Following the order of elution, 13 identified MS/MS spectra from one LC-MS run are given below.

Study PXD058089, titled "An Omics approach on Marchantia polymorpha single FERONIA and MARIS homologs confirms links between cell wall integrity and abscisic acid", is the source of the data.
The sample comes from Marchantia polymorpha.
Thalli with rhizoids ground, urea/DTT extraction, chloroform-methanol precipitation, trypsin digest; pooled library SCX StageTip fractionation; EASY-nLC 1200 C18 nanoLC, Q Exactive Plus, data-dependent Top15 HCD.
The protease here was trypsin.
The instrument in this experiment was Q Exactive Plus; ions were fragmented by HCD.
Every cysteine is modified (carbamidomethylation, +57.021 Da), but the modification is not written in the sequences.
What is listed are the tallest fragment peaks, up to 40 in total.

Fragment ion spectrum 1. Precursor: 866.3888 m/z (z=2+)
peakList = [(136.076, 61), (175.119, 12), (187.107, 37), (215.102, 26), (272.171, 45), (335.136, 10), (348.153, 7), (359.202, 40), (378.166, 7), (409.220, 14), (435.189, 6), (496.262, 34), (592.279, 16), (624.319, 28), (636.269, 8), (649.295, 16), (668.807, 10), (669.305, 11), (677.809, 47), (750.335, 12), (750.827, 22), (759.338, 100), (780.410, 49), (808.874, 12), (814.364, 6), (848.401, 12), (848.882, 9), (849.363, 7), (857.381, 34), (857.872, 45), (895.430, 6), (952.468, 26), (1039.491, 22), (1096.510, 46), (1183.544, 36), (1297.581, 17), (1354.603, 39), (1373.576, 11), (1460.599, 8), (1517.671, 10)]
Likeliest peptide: DVYGNSGSGDGVQHSPR
Reliability: confident
Theoretical neutral mass: 1730.7608 Da | Mass error: +1.3 ppm | Share of listed intensity explained: 94% | From protein: Uncharacterized protein (AXG93_625s1080, A0A176VC84) | Protein's organism: Marchantia polymorpha | Stretches of unproven order: G11-V12
Peaks accounted for: 175.119 [y1 +R] | 272.171 [y2 +P] | 359.202 [y3 +S] | 496.262 [y4 +H] | 624.319 [y5 +Q] | 780.410 [y7 +GV] | 895.430 [y8 +D] | 952.468 [y9 +G] | 1039.491 [y10 +S] | 1096.510 [y11 +G] | 1183.544 [y12 +S] | 592.279 [y12++] | 1297.581 [y13 +N] | 649.295 [y13++] | 1354.603 [y14 +G] | 677.809 [y14++] | 1517.671 [y15 +Y] | 759.338 [y15++] | 808.874 [y16++ +V] | 215.102 [b2 +DV] | 378.166 [b3 +Y] | 435.189 [b4 +G] | 636.269 [b6 +NS] | 1373.576 [b14] | 1460.599 [b15 +S] | 668.807 [y14-H2O++] | 669.305 [y14-NH3++] | 750.335 [y15-H2O++] | 750.827 [y15-NH3++] | 187.107 [a2] | 857.381 [precursor-H2O++] | 857.872 [precursor-NH3++] | 335.136 [int(YGN)] | 136.076 [Imm-Y]

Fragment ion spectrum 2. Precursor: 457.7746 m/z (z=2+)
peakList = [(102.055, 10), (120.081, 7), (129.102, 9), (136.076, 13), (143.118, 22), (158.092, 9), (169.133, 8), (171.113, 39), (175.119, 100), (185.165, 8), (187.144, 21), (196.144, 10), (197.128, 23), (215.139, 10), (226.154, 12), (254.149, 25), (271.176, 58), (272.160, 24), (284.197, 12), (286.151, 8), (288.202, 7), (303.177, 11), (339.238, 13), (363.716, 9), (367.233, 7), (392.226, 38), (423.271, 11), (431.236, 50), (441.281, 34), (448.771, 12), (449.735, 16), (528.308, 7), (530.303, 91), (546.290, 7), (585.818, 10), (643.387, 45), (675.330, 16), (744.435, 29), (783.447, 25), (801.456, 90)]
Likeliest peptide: IGTLVQQR
Reliability: confident
Theoretical neutral mass: 913.5345 Da | Mass error: +0.1 ppm | Share of listed intensity explained: 72% | From protein: Histidine--tRNA ligase, cytoplasmic (AXG93_3415s1320, A0A176WGV7) | Protein's organism: Marchantia polymorpha | Stretches of unproven order: none
Peaks accounted for: 175.119 [y1 +R] | 303.177 [y2 +Q] | 431.236 [y3 +Q] | 530.303 [y4 +V] | 643.387 [y5 +L] | 744.435 [y6 +T] | 801.456 [y7 +G] | 171.113 [b2 +IG] | 272.160 [b3 +T] | 158.092 [y1-NH3] | 286.151 [y2-NH3] | 363.716 [y6-H2O++] | 783.447 [y7-H2O] | 392.226 [y7-H2O++] | 254.149 [b3-H2O] | 367.233 [b4-H2O] | 143.118 [a2] | 448.771 [precursor-H2O++] | 187.144 [int(TL-CO)] | 197.128 [int(TL-H2O)] | 215.139 [int(TL)]

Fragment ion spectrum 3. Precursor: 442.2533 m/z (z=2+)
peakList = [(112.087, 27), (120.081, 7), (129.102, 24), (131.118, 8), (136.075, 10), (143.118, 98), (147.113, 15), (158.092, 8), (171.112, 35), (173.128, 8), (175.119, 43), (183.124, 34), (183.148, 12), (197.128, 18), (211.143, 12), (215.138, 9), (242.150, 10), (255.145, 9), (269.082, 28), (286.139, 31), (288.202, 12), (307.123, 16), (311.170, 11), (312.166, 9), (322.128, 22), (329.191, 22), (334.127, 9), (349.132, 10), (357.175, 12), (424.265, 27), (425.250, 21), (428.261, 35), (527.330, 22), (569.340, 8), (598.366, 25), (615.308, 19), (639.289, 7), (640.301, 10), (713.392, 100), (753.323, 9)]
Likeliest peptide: AVDAVVGPR
Reliability: confident
Theoretical neutral mass: 882.4923 Da | Mass error: -0.3 ppm | Share of listed intensity explained: 56% | From protein: tryptophan--tRNA ligase (AXG93_4456s1010, A0A176VQQ9) | Protein's organism: Marchantia polymorpha | Stretches of unproven order: A1-V2, G7-P8
Peaks accounted for: 175.119 [y1 +R] | 329.191 [y3 +GP] | 428.261 [y4 +V] | 527.330 [y5 +V] | 598.366 [y6 +A] | 713.392 [y7 +D] | 171.112 [b2 +AV] | 286.139 [b3 +D] | 357.175 [b4 +A] | 158.092 [y1-NH3] | 255.145 [y2-NH3] | 312.166 [y3-NH3] | 143.118 [a2] | 112.087 [Imm-R-NH3]

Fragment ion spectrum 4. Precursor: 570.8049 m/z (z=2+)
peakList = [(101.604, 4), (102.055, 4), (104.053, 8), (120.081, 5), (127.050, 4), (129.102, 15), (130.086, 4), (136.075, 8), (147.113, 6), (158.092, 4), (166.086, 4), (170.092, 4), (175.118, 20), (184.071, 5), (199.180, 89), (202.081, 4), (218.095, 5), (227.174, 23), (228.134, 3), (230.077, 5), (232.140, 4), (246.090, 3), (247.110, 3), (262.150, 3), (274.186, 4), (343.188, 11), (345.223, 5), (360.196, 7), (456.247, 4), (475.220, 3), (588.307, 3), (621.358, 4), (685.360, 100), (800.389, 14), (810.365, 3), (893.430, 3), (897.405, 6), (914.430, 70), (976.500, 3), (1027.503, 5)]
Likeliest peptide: LINDPNEAVR
Reliability: confident
Theoretical neutral mass: 1139.5935 Da | Mass error: +1.5 ppm | Share of listed intensity explained: 77% | From protein: 3,4-dihydroxy-2-butanone kinase (AXG93_3415s1380, A0A176WEB1) | Protein's organism: Marchantia polymorpha | Stretches of unproven order: N6-E7
Peaks accounted for: 175.118 [y1 +R] | 274.186 [y2 +V] | 345.223 [y3 +A] | 588.307 [y5 +NE] | 685.360 [y6 +P] | 343.188 [y6++] | 800.389 [y7 +D] | 914.430 [y8 +N] | 1027.503 [y9 +I] | 227.174 [b2 +LI] | 456.247 [b4 +ND] | 158.092 [y1-NH3] | 897.405 [y8-NH3] | 199.180 [a2] | 202.081 [int(ND-CO)] | 228.134 [int(IN)] | 230.077 [int(ND)] | 102.055 [Imm-E]

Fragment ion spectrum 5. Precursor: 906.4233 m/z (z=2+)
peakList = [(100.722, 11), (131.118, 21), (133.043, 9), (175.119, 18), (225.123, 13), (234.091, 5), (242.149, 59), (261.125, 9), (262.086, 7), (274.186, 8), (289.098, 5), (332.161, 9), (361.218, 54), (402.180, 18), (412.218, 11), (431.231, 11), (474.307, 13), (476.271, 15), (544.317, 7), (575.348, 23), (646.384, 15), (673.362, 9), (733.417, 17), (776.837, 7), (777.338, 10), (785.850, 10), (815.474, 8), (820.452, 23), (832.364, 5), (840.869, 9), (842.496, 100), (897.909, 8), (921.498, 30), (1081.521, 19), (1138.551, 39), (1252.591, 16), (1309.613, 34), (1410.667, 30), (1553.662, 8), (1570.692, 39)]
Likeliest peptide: IQCTGNGCTSSATISVR
Reliability: confident
Theoretical neutral mass: 1810.8302 Da | Mass error: +1.0 ppm | Share of listed intensity explained: 72% | From protein: Chitin-binding type-1 domain-containing protein (Mp_7g03030, A0AAF6BVL1) | Protein's organism: Marchantia polymorpha | Stretches of unproven order: I1-Q2
Peaks accounted for: 175.119 [y1 +R] | 274.186 [y2 +V] | 361.218 [y3 +S] | 474.307 [y4 +I] | 575.348 [y5 +T] | 646.384 [y6 +A] | 733.417 [y7 +S] | 820.452 [y8 +S] | 921.498 [y9 +T] | 1081.521 [y10 +C] | 1138.551 [y11 +G] | 1252.591 [y12 +N] | 1309.613 [y13 +G] | 1410.667 [y14 +T] | 1570.692 [y15 +C] | 785.850 [y15++] | 242.149 [b2 +IQ] | 402.180 [b3 +C] | 1553.662 [y15-NH3] | 776.837 [y15-H2O++] | 777.338 [y15-NH3++] | 840.869 [y16-H2O++] | 225.123 [b2-NH3] | 897.909 [precursor-NH3++] | 234.091 [int(CT-CO)] | 262.086 [int(CT)] | 289.098 [int(QC)] | 133.043 [Imm-C(cam)]

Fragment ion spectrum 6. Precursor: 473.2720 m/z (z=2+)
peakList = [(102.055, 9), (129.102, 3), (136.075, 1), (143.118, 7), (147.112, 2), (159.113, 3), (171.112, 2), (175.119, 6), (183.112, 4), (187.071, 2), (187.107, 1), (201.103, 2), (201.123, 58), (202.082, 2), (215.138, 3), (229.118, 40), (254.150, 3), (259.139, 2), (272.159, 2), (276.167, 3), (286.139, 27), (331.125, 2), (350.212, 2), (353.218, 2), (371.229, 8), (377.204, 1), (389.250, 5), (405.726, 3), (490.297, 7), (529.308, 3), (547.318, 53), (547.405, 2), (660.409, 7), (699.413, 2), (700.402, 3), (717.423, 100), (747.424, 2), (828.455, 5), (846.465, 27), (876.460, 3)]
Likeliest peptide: VEGIGTITR
Reliability: confident
Theoretical neutral mass: 944.5291 Da | Mass error: +0.4 ppm | Share of listed intensity explained: 89% | From protein: NAD(P)H-quinone oxidoreductase subunit H, chloroplastic (ndhH, A0A2Z6DTA5) | Protein's organism: Marchantia polymorpha | Stretches of unproven order: none
Peaks accounted for: 175.119 [y1 +R] | 276.167 [y2 +T] | 389.250 [y3 +I] | 490.297 [y4 +T] | 547.318 [y5 +G] | 717.423 [y7 +GI] | 846.465 [y8 +E] | 229.118 [b2 +VE] | 286.139 [b3 +G] | 259.139 [y2-NH3] | 529.308 [y5-H2O] | 699.413 [y7-H2O] | 700.402 [y7-NH3] | 350.212 [y7-H2O++] | 828.455 [y8-H2O] | 201.123 [a2] | 143.118 [int(GI-CO)] | 171.112 [int(GI)] | 187.071 [int(EG)] | 215.138 [int(TI)] | 254.150 [int(IGT-H2O)] | 272.159 [int(IGT)] | 102.055 [Imm-E]

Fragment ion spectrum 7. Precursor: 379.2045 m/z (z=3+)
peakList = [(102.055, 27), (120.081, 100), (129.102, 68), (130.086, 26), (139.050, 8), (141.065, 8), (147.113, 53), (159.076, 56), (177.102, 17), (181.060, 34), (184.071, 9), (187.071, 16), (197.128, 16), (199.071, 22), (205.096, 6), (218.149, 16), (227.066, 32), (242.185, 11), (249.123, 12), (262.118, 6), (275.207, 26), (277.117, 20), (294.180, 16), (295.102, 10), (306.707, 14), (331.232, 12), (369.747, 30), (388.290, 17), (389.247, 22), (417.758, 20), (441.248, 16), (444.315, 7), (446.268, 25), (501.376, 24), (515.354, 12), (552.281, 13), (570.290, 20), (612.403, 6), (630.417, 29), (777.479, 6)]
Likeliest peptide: EDGGFEIIKK
Reliability: confident
Theoretical neutral mass: 1134.5921 Da | Mass error: -0.4 ppm | Share of listed intensity explained: 64% | Stretches of unproven order: E1-D2
Peaks accounted for: 147.113 [y1 +K] | 275.207 [y2 +K] | 388.290 [y3 +I] | 501.376 [y4 +I] | 630.417 [y5 +E] | 777.479 [y6 +F] | 389.247 [y6++] | 417.758 [y7++ +G] | 446.268 [y8++ +G] | 129.102 [y1-H2O] | 130.086 [y1-NH3] | 612.403 [y5-H2O] | 306.707 [y5-H2O++] | 227.066 [b2-H2O] | 102.055 [a1] | 177.102 [int(GF-CO)] | 205.096 [int(GF)] | 242.185 [int(IK)] | 249.123 [int(FE-CO)] | 262.118 [int(GGF)] | 277.117 [int(FE)] | 120.081 [Imm-F]

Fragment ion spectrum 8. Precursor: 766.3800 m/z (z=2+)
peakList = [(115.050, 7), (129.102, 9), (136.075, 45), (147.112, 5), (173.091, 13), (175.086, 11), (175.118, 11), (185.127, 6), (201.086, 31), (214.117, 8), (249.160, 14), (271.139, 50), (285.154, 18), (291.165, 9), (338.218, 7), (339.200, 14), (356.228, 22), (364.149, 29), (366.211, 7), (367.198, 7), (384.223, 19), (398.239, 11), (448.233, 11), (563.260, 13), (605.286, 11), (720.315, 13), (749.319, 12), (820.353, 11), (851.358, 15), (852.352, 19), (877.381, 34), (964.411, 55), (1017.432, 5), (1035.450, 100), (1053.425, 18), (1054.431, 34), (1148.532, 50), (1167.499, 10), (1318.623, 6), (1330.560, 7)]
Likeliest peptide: VNGLIASGAADDCIR
Reliability: confident
Theoretical neutral mass: 1530.7460 Da | Mass error: -0.4 ppm | Share of listed intensity explained: 59% | Stretches of unproven order: V1-N2, A10-D11, C13-I14
Peaks accounted for: 175.118 [y1 +R] | 448.233 [y3 +CI] | 563.260 [y4 +D] | 749.319 [y6 +AD] | 820.353 [y7 +A] | 877.381 [y8 +G] | 964.411 [y9 +S] | 1035.450 [y10 +A] | 1148.532 [y11 +I] | 1318.623 [y13 +GL] | 214.117 [b2 +VN] | 271.139 [b3 +G] | 384.223 [b4 +L] | 1017.432 [y10-H2O] | 366.211 [b4-H2O] | 367.198 [b4-NH3] | 356.228 [a4] | 185.127 [int(IA)] | 285.154 [int(NGL)] | 398.239 [int(NGLI)]
Another precursor seems to contribute: AEYIWM(ox)DGQEGSK, charge 2, m/z 765.33; its peaks: 147.112 [y1] | 201.086 [b2] | 291.165 [y3] | 364.149 [b3] | 605.286 [y6] | 720.315 [y7] | 1053.425 [y9]

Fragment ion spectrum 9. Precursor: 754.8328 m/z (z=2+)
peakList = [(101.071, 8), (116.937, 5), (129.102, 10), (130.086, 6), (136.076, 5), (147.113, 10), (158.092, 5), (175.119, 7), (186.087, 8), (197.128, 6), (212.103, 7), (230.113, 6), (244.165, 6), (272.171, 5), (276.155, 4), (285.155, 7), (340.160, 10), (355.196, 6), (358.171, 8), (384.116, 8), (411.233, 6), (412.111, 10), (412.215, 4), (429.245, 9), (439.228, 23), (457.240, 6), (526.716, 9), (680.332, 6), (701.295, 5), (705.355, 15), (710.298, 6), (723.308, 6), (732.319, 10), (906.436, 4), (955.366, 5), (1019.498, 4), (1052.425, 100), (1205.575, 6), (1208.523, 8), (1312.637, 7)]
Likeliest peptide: AGTAGVPSMSEWCR
Reliability: probable
Theoretical neutral mass: 1507.6548 Da | Mass error: -2.5 ppm | Share of listed intensity explained: 57% | Stretches of unproven order: A1-T3, S8-C13
Peaks accounted for: 175.119 [y1 +R] | 955.366 [y7] | 1052.425 [y8 +P] | 526.716 [y8++] | 1208.523 [y10 +GV] | 230.113 [b3 +AGT] | 358.171 [b5 +AG] | 457.240 [b6 +V] | 158.092 [y1-NH3] | 212.103 [b3-H2O] | 340.160 [b5-H2O] | 439.228 [b6-H2O] | 101.071 [a2] | 429.245 [a6] | 197.128 [int(VP)]

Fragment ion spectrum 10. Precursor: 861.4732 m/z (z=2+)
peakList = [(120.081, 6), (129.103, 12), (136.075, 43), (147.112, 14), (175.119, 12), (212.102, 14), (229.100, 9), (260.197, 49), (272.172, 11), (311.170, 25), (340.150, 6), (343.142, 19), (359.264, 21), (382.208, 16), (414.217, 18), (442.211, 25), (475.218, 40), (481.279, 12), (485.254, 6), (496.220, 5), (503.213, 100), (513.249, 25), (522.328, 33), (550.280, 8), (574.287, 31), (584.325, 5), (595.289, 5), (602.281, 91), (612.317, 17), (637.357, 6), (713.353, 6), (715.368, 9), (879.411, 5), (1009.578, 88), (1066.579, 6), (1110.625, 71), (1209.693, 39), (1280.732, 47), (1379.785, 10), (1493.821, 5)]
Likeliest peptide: MPNVAVTPVAQTQLPR
Reliability: confident
Theoretical neutral mass: 1720.9294 Da | Mass error: +1.4 ppm | Share of listed intensity explained: 48% | From protein: DUF7725 domain-containing protein (AXG93_3986s1230, A0A176VQF2) | Protein's organism: Marchantia polymorpha | Stretches of unproven order: M1-P2, P8-L14
Peaks accounted for: 175.119 [y1 +R] | 272.172 [y2 +P] | 1009.578 [y9] | 1110.625 [y10 +T] | 1209.693 [y11 +V] | 1280.732 [y12 +A] | 229.100 [b2 +MP] | 343.142 [b3 +N] | 442.211 [b4 +V] | 513.249 [b5 +A] | 612.317 [b6 +V] | 496.220 [b5-NH3] | 595.289 [b6-NH3] | 414.217 [a4] | 485.254 [a5] | 584.325 [a6] | 212.102 [int(PN)] | 311.170 [int(PNV)] | 382.208 [int(PNVA)] | 481.279 [int(PNVAV)]

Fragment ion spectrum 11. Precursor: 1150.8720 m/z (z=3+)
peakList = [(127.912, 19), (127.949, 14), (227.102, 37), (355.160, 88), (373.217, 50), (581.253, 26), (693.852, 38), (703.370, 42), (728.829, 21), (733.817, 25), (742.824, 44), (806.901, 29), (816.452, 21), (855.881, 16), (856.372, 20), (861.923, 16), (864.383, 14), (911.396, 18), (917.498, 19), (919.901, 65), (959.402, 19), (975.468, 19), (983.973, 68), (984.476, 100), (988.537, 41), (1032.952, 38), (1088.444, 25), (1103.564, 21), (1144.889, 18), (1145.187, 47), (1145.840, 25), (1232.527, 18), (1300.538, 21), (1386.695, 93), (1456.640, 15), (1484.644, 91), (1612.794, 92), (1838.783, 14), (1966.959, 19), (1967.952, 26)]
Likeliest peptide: EADEDRKDEPDALPEQPEPWDATLGSSVPTR
Reliability: probable
Theoretical neutral mass: 3449.5859 Da | Mass error: +2.4 ppm | Share of listed intensity explained: 90% | Stretches of unproven order: E1-D8, P10-D11, A12-L13, P14-E15, P17-E18, P19-W20, G25-V28, P29-R31
Peaks accounted for: 373.217 [y3 +PTR] | 703.370 [y7] | 816.452 [y8 +L] | 917.498 [y9 +T] | 988.537 [y10 +A] | 1103.564 [y11 +D] | 1386.695 [y13 +PW] | 693.852 [y13++] | 1612.794 [y15 +PE] | 806.901 [y15++] | 1966.959 [y18 +PEQ] | 983.973 [y18++] | 959.402 [b8] | 1088.444 [b9 +E] | 1300.538 [b11 +PD] | 1484.644 [b13 +AL] | 742.824 [b13++] | 855.881 [b15++ +PE] | 1838.783 [b16 +Q] | 919.901 [b16++] | 1032.952 [b18++ +PE] | 861.923 [y16-H2O++] | 975.468 [y18-NH3++] | 733.817 [b13-H2O++] | 911.396 [b16-NH3++] | 1456.640 [a13] | 1145.187 [precursor-NH3+++] | 227.102 [int(EP)] | 355.160 [int(PEQ)] | 581.253 [int(PEQPE)] | 984.476 [y18++ M+1] | 1967.952 [y18 M+1]

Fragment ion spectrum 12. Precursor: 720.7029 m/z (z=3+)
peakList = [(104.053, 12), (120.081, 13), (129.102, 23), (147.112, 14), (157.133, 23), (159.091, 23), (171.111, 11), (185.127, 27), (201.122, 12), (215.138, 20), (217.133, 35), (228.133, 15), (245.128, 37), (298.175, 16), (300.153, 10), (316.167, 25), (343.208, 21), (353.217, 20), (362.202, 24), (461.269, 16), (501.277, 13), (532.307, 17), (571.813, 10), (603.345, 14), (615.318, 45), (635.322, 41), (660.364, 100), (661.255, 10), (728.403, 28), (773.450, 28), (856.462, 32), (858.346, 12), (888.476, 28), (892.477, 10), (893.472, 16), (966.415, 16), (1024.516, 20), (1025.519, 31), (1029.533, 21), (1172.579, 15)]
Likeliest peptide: ELGVQTVWGSNTDIGAAVGSAK
Reliability: probable
Theoretical neutral mass: 2159.0859 Da | Mass error: +0.5 ppm | Share of listed intensity explained: 41% | Stretches of unproven order: E1-G3, V4-T12, G19-A21
Peaks accounted for: 147.112 [y1 +K] | 362.202 [y4 +GSA] | 461.269 [y5 +V] | 532.307 [y6 +A] | 603.345 [y7 +A] | 660.364 [y8 +G] | 773.450 [y9 +I] | 888.476 [y10 +D] | 300.153 [b3 +ELG] | 129.102 [y1-H2O] | 201.122 [y2-NH3] | 1172.579 [y13-H2O] | 215.138 [a2] | 171.111 [int(LG)] | 228.133 [int(VQ)] | 159.091 [Imm-W]

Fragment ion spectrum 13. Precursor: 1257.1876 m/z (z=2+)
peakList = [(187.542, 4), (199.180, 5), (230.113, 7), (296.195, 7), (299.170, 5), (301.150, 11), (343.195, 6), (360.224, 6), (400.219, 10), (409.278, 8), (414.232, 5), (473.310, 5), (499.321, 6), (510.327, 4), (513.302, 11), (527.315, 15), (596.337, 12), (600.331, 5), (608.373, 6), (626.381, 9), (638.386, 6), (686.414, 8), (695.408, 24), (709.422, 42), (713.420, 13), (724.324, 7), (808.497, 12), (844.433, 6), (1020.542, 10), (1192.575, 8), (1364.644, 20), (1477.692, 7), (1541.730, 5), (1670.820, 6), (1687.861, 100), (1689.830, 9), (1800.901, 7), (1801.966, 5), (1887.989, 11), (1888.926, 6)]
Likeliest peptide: LITQAVSIPIIGDGDNGYGGVLNVK
Reliability: probable
Theoretical neutral mass: 2512.3537 Da | Mass error: +2.8 ppm | Share of listed intensity explained: 68% | Stretches of unproven order: L1-A5, P9-I11, G12-D13, G14-D15, N16-Y18, G19-V21, N23-K25
Peaks accounted for: 360.224 [y3 +NVK] | 473.310 [y4 +L] | 686.414 [y7 +GGV] | 1020.542 [y10 +NGY] | 1192.575 [y12 +GD] | 1364.644 [y14 +GD] | 1687.861 [y17 +PII] | 844.433 [y17++] | 1887.989 [y19 +SI] | 527.315 [b5] | 626.381 [b6 +V] | 713.420 [b7 +S] | 343.195 [y3-NH3] | 1670.820 [y17-NH3] | 608.373 [b6-H2O] | 695.408 [b7-H2O] | 808.497 [b8-H2O] | 199.180 [a2] | 499.321 [a5] | 230.113 [int(TQ)] | 299.170 [int(QAV)] | 301.150 [int(TQA)] | 400.219 [int(TQAV)] | 414.232 [int(ITQA)]